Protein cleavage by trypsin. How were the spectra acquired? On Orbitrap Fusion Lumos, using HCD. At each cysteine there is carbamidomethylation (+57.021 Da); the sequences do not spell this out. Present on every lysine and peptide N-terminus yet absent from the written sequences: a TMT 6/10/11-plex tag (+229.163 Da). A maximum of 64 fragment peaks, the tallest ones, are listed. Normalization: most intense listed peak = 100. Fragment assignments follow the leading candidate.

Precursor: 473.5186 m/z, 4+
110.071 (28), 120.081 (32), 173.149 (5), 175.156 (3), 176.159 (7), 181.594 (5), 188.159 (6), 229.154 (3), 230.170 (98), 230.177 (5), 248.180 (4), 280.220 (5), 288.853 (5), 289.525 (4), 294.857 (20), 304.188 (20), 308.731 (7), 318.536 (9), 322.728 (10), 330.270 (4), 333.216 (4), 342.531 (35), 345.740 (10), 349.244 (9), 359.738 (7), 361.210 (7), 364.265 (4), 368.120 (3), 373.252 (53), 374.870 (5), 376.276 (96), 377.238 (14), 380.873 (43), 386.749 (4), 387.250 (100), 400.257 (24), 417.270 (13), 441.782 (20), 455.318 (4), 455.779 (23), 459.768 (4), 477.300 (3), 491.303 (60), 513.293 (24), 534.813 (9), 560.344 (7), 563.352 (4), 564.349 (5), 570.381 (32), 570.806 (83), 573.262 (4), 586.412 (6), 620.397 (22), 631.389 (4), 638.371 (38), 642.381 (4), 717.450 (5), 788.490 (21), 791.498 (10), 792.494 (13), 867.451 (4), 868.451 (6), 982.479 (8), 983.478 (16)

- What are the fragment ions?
    376.276 y1
  491.303 y2
  638.371 y3
  322.728 b2++
  387.250 b3++
  455.779 b4++
  304.188 b4+++
  513.293 b5++
  342.531 b5+++
  570.806 b6++
  380.873 b6+++
  368.120 int. HDD
  110.071 immonium H
  120.081 immonium F
  230.170 cleaved tag

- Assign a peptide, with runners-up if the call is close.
  GKEHDDIFDK
Confidence: 0.99

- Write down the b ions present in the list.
  b2, b3, b4, b5 and b6.